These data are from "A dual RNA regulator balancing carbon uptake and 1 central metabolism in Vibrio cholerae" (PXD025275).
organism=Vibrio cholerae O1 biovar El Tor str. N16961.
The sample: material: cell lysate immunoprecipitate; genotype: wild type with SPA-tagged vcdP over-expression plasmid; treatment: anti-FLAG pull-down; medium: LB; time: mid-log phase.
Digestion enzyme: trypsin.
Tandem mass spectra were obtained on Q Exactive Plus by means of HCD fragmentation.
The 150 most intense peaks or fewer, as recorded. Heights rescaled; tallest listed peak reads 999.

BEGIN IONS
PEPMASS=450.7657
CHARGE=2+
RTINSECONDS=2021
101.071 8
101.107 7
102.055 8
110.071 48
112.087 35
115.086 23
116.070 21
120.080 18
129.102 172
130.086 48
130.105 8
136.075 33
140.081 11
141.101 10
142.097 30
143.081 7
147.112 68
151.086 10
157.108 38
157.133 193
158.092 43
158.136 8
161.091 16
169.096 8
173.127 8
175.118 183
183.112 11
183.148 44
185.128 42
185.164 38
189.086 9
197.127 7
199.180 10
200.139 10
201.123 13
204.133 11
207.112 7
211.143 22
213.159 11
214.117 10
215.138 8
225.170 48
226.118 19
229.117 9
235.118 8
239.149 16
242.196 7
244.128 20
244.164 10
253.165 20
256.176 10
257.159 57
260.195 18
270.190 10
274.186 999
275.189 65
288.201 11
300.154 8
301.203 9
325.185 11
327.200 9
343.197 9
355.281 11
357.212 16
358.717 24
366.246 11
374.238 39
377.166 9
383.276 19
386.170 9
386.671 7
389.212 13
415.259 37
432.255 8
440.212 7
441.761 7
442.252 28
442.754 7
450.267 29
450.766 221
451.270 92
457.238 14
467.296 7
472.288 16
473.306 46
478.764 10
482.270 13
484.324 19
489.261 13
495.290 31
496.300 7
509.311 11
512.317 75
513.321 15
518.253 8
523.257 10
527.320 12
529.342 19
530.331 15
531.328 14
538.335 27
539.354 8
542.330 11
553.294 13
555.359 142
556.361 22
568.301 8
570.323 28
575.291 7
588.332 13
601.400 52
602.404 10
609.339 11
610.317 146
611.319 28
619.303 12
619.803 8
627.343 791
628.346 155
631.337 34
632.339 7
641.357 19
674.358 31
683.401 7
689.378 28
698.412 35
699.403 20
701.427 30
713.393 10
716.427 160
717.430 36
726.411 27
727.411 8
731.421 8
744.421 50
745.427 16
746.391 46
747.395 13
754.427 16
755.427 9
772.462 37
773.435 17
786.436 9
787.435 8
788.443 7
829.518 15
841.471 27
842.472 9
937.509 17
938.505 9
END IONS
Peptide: RIIEDVR (0.99)
Mods: none
Mass error: -2.2 ppm
Explained intensity: 56%
Backbone bonds with an ion: 6 of 6
Taxon: Vibrio cholerae
Observed mass: 899.517 Da
Assigned peaks: y2 (274.186), b5 (627.343), precursor^2 (450.766), y1 (175.118), b5 iso1 (628.346), b5-NH3 (610.317), precursor^2 iso1 (451.270), b4 (512.317), y2 iso1 (275.189), y2-NH3 (257.159), y6 (744.421), y1-NH3 (158.092), y1-H2O (157.108), Imm-R-NH3 (112.087), a6 (698.412), y5 (631.337), b4-NH3 (495.290), precursor-NH3^2 (442.252), b5-NH3 iso1 (611.319), b6 (726.411), b2-NH3 (253.165), a4 (484.324), b3 (383.276), y6 iso1 (745.427), b4 iso1 (513.321), y3 (389.212), b3-NH3 (366.246), a3 (355.281), y2-H2O (256.176), b2 (270.190), Imm-E (102.055), y4 (518.253), b6 iso1 (727.411), precursor-H2O^2 (441.761), precursor-NH3^2 iso1 (442.754), a2 (242.196), y5 iso1 (632.339)